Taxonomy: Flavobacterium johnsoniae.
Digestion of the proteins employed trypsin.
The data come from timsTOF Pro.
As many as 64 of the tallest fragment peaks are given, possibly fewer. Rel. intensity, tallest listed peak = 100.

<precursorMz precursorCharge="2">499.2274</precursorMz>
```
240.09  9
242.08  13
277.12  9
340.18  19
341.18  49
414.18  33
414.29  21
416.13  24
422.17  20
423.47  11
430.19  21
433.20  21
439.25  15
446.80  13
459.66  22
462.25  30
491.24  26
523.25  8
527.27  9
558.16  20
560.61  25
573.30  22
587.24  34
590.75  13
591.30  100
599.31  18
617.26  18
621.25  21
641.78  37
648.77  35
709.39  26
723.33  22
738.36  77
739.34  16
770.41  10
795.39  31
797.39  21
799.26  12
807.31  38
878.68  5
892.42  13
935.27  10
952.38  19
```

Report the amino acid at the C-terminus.
K = lysine.

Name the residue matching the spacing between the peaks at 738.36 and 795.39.
Gap: 57.03 | Match: glycine (G) | Residue mass: 57.02

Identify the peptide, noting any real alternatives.
DSGFEVTDK
Confidence: 99%

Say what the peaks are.
- y4, 462.25
- y5, 591.30
- y6, 738.36
- y7, 795.39
- y5-H2O, 573.30
- y8-NH3++, 433.20
- b3-H2O, 242.08
- b6-H2O, 617.26

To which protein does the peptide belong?
Isoleucine--tRNA ligase (ileS, A0A1M5S454), residues 1069 to 1077.

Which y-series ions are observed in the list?
y4, y5, y6 and y7.

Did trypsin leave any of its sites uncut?
There are none.